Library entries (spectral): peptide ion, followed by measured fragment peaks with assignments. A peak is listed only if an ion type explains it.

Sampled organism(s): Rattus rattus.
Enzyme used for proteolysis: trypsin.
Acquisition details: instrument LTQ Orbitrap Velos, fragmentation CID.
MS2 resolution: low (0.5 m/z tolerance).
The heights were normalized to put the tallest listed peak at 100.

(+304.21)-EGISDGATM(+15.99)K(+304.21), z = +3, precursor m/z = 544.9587
350.35 49 y3++
432.41 21 b6++
434.33 49 b1
451.39 100 y1
452.45 23 y1 iso1
472.02 11 y6++
491.26 21 b2
518.39 27 b8++
582.93 45 b9-H2O++
598.45 76 y2
599.43 25 y2 iso1
604.38 56 b3
691.42 24 b4
699.47 42 y3
700.49 11 y3 iso1
806.49 30 b5
863.53 28 b6
916.53 12 b7-H2O
934.52 47 b7
Estimated confidence: 0.99